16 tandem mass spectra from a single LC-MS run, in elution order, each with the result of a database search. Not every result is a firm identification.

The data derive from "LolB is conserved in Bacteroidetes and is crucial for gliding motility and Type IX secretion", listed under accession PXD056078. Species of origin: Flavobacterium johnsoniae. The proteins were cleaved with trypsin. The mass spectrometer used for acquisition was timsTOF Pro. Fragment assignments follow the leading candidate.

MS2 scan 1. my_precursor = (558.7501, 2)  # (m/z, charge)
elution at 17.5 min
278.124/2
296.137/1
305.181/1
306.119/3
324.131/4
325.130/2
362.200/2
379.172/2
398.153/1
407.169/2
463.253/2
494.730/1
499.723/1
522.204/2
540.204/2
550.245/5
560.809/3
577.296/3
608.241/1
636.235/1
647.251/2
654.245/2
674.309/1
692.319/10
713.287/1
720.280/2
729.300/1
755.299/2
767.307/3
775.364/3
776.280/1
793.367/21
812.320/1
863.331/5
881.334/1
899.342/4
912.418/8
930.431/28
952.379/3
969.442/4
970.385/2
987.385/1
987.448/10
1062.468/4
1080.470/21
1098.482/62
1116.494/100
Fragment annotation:
- 305.181: y3 +SAK
- 362.200: y4 +G
- 463.253: y5 +T
- 577.296: y6 +N
- 692.319: y7 +D
- 793.367: y8 +T
- 930.431: y9 +H
- 987.448: y10 +G
- 324.131: b3 +EGH
- 540.204: b5 +TD
- 654.245: b6 +N
- 755.299: b7 +T
- 812.320: b8 +G
- 899.342: b9 +S
- 970.385: b10 +A
- 674.309: y7-H2O
- 775.364: y8-H2O
- 912.418: y9-H2O
- 969.442: y10-H2O
- 306.119: b3-H2O
- 407.169: b4-H2O
- 522.204: b5-H2O
- 636.235: b6-H2O
- 398.153: b8-NH3(2+)
- 881.334: b9-H2O
- 952.379: b10-H2O
- 296.137: a3
- 550.245: parent-NH3(2+)
- 1116.494: parent
Sequences that fit:
1. EGHTDNTGSAK - almost certain

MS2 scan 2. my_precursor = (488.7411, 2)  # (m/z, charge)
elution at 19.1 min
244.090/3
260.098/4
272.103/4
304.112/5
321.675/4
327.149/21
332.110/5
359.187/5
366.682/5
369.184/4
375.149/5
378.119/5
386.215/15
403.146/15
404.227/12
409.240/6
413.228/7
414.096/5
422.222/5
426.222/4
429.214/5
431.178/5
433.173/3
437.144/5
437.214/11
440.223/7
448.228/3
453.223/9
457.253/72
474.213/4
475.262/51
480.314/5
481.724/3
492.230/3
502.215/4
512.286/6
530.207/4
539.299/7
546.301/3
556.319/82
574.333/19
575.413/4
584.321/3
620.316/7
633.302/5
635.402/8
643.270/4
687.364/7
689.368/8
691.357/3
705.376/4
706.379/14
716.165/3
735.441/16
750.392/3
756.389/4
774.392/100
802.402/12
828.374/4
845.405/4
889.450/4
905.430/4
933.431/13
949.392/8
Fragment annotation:
- 386.215: y4
- 457.253: y5 +A
- 556.319: y6 +V
- 687.364: y7 +M
- 774.392: y8 +S
- 905.430: y9 +M
- 453.223: y9(2+)
- 369.184: y4-NH3
- 440.223: y5-NH3
- 539.299: y6-NH3
- 756.389: y8-H2O
- 272.103: b3-H2O
- 403.146: b4-H2O
- 502.215: b5-H2O
Sequences that fit:
1. AMSMVAGT[Dehydrated]AR - more likely than not

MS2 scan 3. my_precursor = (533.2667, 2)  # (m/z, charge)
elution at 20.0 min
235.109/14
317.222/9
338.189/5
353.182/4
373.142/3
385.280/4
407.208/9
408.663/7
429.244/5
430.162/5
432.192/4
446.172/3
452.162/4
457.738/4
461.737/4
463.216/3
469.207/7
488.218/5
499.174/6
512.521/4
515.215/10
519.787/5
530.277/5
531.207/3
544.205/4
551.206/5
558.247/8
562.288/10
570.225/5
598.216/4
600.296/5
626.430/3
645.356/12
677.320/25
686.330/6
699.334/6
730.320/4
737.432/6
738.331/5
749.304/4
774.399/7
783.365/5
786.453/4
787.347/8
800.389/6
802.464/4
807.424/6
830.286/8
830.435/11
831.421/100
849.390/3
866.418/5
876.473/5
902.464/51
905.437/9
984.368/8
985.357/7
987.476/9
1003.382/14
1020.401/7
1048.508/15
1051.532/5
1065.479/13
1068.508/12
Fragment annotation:
- 317.222: y3 +LGK
- 645.356: y6 +DNV
- 774.399: y7 +Q[Deamidated]
- 831.421: y8 +G
- 902.464: y9 +A
- 235.109: b2 +YA
- 749.304: b7
- 407.208: y8-H2O(2+)
Sequences that fit:
1. YAGQ[Deamidated]DNVLGK - almost certain

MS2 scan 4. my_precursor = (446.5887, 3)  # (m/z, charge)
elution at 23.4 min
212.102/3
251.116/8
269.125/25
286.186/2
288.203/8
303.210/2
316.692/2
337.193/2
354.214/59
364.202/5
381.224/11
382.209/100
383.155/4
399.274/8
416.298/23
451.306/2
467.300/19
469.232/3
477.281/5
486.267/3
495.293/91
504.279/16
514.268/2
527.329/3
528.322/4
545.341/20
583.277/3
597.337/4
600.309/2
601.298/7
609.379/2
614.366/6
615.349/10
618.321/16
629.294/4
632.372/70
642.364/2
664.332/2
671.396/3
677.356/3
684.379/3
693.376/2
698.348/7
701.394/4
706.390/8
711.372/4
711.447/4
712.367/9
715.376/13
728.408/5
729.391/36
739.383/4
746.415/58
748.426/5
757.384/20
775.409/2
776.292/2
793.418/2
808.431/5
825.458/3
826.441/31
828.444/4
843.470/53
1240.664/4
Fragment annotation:
- 303.210: y2 +RK
- 416.298: y3 +L
- 545.341: y4 +E
- 632.372: y5 +S
- 316.692: y5(2+)
- 746.415: y6 +N
- 843.470: y7 +P
- 212.102: b2 +QT[Dehydrated]
- 269.125: b3 +G
- 382.209: b4 +I
- 495.293: b5 +L
- 706.390: b7 +PN
- 793.418: b8 +S
- 286.186: y2-NH3
- 399.274: y3-NH3
- 527.329: y4-H2O
- 614.366: y5-H2O
- 615.349: y5-NH3
- 728.408: y6-H2O
- 729.391: y6-NH3
- 825.458: y7-H2O
- 826.441: y7-NH3
- 251.116: b3-H2O
- 364.202: b4-H2O
- 477.281: b5-H2O
- 775.409: b8-H2O
- 354.214: a4
- 467.300: a5
- 486.267: internal SELR
Sequences that fit:
1. QT[Dehydrated]GILPNSELRK - highly likely

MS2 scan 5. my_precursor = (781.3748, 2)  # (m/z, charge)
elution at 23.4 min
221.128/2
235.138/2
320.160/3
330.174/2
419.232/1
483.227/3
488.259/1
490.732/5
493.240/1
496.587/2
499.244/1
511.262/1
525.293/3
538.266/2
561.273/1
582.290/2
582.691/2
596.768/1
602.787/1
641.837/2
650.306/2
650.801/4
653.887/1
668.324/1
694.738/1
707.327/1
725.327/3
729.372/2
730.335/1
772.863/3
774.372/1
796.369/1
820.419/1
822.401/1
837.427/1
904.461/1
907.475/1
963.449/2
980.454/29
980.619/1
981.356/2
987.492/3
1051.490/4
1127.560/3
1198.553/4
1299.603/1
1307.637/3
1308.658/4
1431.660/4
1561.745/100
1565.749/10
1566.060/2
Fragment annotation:
- 725.327: y6
- 796.369: y7 +A
- 980.454: y9 +PS
- 490.732: y9(2+)
- 1051.490: y10 +A
- 1198.553: y11 +F
- 1299.603: y12 +T
- 650.306: y12(2+)
- 511.262: b4
- 582.290: b5 +A
- 837.427: b8 +PSA
- 650.801: b12(2+)
- 707.327: y6-H2O
- 493.240: b4-H2O
- 772.863: parent-NH3(2+)
- 1561.745: parent
- 320.160: internal TFA
Sequences that fit:
1. YVTFAPSAPGH[Carbamidomethyl]DSR - more likely than not

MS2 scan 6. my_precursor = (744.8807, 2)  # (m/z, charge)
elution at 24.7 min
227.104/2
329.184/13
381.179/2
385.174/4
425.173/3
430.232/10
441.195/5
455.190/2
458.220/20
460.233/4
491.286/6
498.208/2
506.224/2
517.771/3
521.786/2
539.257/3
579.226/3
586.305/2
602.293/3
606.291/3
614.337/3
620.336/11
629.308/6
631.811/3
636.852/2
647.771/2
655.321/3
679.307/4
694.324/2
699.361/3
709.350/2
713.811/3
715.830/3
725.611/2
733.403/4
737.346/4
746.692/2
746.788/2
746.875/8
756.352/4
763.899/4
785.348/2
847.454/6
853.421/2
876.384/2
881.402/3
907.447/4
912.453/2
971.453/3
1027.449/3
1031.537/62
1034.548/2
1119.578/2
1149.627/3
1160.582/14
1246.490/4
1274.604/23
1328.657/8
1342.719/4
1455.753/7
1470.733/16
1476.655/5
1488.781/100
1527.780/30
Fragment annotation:
- 491.286: y5
- 620.336: y6 +E
- 733.403: y7 +L
- 847.454: y8 +N
- 1031.537: y10 +PS
- 1160.582: y11 +E
- 1274.604: y12 +N
- 329.184: b3 +TLN
- 458.220: b4 +E
- 756.352: b7 +PSN
- 629.308: y12-NH3(2+)
- 441.195: b4-NH3
- 430.232: a4
Sequences that fit:
1. TLNEPSNLESASVK - almost certain

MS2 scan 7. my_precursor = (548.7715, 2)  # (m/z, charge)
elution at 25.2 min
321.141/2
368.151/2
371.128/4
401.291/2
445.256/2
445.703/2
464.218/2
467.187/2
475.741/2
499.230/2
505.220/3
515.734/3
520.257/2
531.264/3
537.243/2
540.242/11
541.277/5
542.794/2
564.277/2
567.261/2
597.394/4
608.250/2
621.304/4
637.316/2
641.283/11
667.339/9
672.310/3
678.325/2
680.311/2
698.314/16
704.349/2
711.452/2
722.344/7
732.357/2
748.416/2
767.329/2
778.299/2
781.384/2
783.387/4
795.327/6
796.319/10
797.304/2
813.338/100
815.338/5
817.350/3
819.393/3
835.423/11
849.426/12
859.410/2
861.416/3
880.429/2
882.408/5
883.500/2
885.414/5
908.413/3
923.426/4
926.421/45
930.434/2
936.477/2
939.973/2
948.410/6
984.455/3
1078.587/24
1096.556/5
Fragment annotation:
- 540.242: y4
- 641.283: y5 +T
- 698.314: y6 +G
- 813.338: y7 +N[Deamidated]
- 926.421: y8 +L
- 520.257: y9(2+) +I
- 795.327: y7-H2O
- 796.319: y7-NH3
- 908.413: y8-H2O
Sequences that fit:
1. GILN[Deamidated]GTDYSR - almost certain

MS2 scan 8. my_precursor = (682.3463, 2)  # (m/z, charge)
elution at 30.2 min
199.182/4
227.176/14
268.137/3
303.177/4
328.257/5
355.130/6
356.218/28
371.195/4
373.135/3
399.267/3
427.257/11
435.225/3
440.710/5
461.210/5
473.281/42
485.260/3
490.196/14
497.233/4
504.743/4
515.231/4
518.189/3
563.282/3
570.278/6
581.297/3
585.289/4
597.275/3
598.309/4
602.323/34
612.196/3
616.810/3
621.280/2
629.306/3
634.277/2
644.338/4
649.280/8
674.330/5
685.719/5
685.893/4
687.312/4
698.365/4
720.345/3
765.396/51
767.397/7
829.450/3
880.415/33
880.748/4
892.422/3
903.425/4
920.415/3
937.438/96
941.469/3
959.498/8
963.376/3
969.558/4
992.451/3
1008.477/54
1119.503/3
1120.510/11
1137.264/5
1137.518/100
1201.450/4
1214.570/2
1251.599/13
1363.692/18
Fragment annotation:
- 303.177: y2 +QR
- 473.281: y4 +GL
- 602.323: y5 +E
- 765.396: y6 +Y
- 880.415: y7 +D
- 440.710: y7(2+)
- 937.438: y8 +G
- 1008.477: y9 +A
- 504.743: y9(2+)
- 1137.518: y10 +E
- 227.176: b2 +LL
- 356.218: b3 +E
- 427.257: b4 +A
- 920.415: y8-NH3
- 1119.503: y10-H2O
- 581.297: b6-H2O
- 199.182: a2
- 1363.692: parent
- 371.195: internal LEAG
- 373.135: internal EAGD
Sequences that fit:
1. LLEAGDYEGLQR - almost certain

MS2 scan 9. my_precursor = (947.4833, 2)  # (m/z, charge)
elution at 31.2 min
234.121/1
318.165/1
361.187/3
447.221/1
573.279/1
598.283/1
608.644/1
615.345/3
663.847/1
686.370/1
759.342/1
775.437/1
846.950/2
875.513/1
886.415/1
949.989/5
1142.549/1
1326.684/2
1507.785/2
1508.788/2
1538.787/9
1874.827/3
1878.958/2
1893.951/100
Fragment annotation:
- 447.221: y4
- 775.437: y7 +SLK
- 846.950: y16(2+)
- 598.283: b6
- 1893.951: parent
Sequences that fit:
1. SNN[Deamidated]APISYATVSLKENGK - less likely
2. SN[Deamidated]NAPISYATVSLKENGK - less likely

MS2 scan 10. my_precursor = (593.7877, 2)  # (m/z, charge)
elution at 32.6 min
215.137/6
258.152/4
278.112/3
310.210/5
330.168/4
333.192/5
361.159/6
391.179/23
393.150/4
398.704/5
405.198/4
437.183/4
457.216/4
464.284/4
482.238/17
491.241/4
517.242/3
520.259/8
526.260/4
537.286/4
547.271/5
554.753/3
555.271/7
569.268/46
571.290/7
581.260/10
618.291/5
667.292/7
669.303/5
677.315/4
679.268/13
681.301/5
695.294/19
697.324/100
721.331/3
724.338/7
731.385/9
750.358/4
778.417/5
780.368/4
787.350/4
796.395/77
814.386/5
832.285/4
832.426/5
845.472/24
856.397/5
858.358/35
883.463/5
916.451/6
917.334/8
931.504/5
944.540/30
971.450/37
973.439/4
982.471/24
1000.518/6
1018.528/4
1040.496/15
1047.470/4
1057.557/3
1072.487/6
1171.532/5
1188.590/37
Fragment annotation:
- 581.260: y5
- 695.294: y6 +N
- 858.358: y7 +Y
- 971.450: y8 +L
- 1072.487: y9 +T
- 215.137: b2 +IT
- 310.210: b3-H2O
- 731.385: b7-H2O
Sequences that fit:
1. ITLYNGSMMR picked at isotope +1 - highly likely

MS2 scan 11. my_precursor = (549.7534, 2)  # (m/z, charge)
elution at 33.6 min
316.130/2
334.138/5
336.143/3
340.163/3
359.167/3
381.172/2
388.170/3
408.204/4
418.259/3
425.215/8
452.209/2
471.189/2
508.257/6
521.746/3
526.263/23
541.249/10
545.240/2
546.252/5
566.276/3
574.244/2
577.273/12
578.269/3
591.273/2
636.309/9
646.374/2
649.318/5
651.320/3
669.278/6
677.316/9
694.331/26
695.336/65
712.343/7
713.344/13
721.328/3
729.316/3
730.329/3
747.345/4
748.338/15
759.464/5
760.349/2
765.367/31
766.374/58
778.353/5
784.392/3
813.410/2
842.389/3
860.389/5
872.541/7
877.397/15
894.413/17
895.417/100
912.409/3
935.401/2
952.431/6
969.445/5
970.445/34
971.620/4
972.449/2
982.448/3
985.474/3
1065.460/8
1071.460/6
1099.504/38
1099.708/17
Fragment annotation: none made
Sequences that fit: no confident match

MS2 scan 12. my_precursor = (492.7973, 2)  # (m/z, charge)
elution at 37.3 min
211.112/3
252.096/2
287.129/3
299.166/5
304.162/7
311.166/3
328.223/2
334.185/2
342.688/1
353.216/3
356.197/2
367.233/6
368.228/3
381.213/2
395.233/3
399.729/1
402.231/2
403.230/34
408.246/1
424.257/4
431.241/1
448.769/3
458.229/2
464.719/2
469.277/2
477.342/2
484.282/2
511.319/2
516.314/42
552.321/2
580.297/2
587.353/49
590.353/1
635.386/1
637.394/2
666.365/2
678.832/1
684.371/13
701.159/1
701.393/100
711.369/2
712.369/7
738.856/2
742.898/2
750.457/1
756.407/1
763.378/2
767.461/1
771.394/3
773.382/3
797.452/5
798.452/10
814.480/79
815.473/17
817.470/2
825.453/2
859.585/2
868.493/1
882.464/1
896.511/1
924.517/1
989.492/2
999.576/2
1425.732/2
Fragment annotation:
- 304.162: y2 +ER
- 403.230: y3 +V
- 516.314: y4 +L
- 587.353: y5 +A
- 701.393: y6 +N
- 814.480: y7 +L
- 469.277: b5
- 684.371: y6-NH3
- 342.688: y6-NH3(2+)
- 797.452: y7-NH3
- 381.213: b4-NH3
- 484.282: parent-NH3(2+)
Sequences that fit:
1. AVLNALVER - almost certain

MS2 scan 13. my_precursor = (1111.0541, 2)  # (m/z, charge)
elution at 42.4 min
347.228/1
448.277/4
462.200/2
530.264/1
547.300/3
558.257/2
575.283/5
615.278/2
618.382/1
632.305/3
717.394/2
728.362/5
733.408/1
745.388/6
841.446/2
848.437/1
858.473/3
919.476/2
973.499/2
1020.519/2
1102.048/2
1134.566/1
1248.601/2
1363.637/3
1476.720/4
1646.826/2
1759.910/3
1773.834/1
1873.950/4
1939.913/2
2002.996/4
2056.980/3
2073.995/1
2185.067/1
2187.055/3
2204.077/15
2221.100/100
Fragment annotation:
- 347.228: y3 +TVK
- 448.277: y4 +T
- 618.382: y6 +AV
- 733.408: y7 +D
- 848.437: y8 +D
- 919.476: y9 +A
- 1020.519: y10 +T
- 1134.566: y11 +N
- 1248.601: y12 +N
- 1363.637: y13 +D
- 1476.720: y14 +L
- 1646.826: y16 +GI
- 1759.910: y17 +L
- 1873.950: y18 +N
- 2002.996: y19 +E
- 462.200: b4
- 575.283: b5 +L
- 632.305: b6 +G
- 745.388: b7 +I
- 858.473: b8 +L
- 973.499: b9 +D
- 1773.834: b17
- 558.257: b5-NH3
- 615.278: b6-NH3
- 728.362: b7-NH3
- 841.446: b8-NH3
- 2056.980: b20-H2O
- 717.394: a7
- 1102.048: parent-H2O(2+)
- 2221.100: parent
Sequences that fit:
1. FAENLGILDNNTADDAVTTVK - almost certain

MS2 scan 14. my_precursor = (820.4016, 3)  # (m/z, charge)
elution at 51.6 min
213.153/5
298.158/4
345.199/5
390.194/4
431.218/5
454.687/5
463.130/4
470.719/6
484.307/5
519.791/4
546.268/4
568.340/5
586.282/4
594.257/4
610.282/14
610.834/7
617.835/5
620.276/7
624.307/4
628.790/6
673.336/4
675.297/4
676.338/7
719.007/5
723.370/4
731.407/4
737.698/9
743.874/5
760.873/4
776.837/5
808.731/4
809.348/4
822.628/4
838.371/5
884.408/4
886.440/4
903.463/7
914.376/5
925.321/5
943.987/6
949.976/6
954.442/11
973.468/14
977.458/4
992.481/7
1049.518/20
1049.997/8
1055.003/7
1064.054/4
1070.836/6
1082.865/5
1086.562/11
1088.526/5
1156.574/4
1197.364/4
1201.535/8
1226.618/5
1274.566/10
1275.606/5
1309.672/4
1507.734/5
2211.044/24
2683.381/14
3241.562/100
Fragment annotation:
- 390.194: y3 +ENK
- 610.282: y5 +GY
- 723.370: y6 +L
- 886.440: y7 +Y
- 973.468: y8 +S
- 1086.562: y9 +I
- 992.481: y18(2+)
- 1049.518: y19(2+) +N
- 2211.044: y20 +L
- 737.698: y20(3+)
- 1156.574: y21(2+) +T
- 1274.566: b12
Sequences that fit:
1. FTLNSTTSTGEIVISYLGYENK with a sodium ion in place of a proton (+21.982 Da) (unlocalised) - highly likely

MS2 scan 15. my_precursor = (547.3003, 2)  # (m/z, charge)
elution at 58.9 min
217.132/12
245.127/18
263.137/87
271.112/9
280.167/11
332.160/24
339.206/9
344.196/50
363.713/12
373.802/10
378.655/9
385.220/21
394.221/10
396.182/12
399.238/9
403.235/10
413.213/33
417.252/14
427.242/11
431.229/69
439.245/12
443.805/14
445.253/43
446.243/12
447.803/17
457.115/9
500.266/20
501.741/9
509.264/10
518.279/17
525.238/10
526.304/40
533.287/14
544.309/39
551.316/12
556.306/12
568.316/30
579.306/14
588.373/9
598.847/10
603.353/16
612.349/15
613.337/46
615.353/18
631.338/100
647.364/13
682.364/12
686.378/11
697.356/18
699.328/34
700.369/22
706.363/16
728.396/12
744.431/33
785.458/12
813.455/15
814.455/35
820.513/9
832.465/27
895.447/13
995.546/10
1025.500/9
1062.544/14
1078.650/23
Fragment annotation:
- 263.137: y2 +PF
- 445.253: b4
- 544.309: b5 +V
- 631.338: b6 +S
- 744.431: b7 +L
- 245.127: y2-H2O
- 332.160: y3-H2O
- 280.167: b3-H2O
- 427.242: b4-H2O
- 526.304: b5-H2O
- 613.337: b6-H2O
- 813.455: b8-H2O
- 344.196: internal PFV
- 431.229: internal SPFV
Sequences that fit:
1. LSPFVSLSPF - almost certain

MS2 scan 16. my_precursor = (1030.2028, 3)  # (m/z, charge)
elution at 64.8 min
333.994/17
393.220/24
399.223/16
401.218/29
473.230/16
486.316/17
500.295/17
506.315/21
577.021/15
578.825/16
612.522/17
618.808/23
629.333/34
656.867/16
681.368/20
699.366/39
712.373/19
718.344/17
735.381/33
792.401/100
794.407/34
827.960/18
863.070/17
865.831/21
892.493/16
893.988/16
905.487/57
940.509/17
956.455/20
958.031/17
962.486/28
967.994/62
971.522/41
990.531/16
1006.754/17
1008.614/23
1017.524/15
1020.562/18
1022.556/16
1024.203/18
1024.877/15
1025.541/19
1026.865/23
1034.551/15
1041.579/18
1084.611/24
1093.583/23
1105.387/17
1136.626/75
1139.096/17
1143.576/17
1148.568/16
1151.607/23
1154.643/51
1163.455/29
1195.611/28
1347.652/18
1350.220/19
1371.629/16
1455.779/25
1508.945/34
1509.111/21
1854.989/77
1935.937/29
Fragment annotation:
- 393.220: y3 +FAR
- 506.315: y4 +L
- 735.381: y6 +NN[Deamidated]
- 792.401: y7 +G
- 905.487: y8 +I
- 1148.568: y11 +GGE
- 718.344: y14(2+) +EAS
- 967.994: y19(2+)
- 1139.096: y22(2+) +QTI
- 1195.611: y23(2+) +L
- 699.366: b8
- 940.509: b10 +LQ
- 1154.643: b12 +TI
- 1455.779: b15 +PGF
- 681.368: b8-H2O
- 1136.626: b12-H2O
- 1024.203: parent-H2O(3+)
- 399.223: internal VVEA
- 401.218: internal PGFV
- 629.333: internal PGFVVE
Sequences that fit:
1. APSSTAALLQTIPGFVVEASGGEIGNN[Deamidated]LFAR - about even
2. APSSTAALLQTIPGFVVEASGGEIGN[Deamidated]NLFAR - about even